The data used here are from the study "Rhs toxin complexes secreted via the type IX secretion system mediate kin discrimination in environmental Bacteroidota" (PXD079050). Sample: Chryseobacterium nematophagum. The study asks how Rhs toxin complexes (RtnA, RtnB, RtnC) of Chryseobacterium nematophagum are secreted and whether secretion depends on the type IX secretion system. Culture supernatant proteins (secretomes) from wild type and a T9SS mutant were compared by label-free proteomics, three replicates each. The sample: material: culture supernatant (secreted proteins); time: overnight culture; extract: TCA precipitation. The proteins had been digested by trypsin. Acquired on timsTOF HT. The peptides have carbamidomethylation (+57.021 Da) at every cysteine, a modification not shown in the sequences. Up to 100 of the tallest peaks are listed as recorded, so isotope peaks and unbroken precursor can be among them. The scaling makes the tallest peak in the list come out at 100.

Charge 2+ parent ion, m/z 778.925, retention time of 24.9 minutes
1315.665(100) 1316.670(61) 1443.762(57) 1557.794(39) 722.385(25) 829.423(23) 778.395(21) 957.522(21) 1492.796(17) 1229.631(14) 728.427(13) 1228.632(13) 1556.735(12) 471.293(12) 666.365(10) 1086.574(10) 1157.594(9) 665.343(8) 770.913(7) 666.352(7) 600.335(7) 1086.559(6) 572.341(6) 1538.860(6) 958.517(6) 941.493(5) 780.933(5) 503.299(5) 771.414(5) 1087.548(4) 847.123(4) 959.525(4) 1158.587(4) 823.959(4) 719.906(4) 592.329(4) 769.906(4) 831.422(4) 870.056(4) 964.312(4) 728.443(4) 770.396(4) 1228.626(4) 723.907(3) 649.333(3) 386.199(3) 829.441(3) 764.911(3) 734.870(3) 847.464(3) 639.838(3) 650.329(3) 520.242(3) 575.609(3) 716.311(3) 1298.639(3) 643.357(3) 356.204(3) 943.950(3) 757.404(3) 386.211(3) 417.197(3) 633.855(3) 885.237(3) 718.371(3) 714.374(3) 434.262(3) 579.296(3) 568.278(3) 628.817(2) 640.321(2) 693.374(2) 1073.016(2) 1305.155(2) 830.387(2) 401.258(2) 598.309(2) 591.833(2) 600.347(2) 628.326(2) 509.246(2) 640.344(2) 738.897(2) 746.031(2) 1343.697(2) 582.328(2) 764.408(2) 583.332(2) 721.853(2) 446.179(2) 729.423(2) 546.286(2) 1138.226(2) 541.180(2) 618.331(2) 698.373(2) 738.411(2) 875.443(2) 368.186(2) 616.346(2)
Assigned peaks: 503.299 [y5] | 666.365 [y6] | 829.423 [y7] | 957.522 [y8] | 1086.559 [y9] | 1157.594 [y10] | 579.296 [y10^2+] | 1228.632 [y11] | 1315.665 [y12] | 1443.762 [y13] | 722.385 [y13^2+] | 471.293 [b5] | 600.335 [b6] | 728.427 [b7] | 649.333 [y6-NH3] | 1298.639 [y12-NH3] | 582.328 [b6-H2O] | 356.204 [b7-NH3^2+] | 598.309 [b11-NH3^2+] | 572.341 [a6] | 958.517 [y8 M+1] | 959.525 [y8 M+2] | 1229.631 [y11 M+1] | 1316.670 [y12 M+1]
Rank 1: IKSAAEKYYASIGR - very high, 99%
Mods: none | Monoisotopic mass: 1555.8358 Da | Bond coverage: 9 of 13 | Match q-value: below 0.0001 | Residues whose order the peaks leave open: A10-R14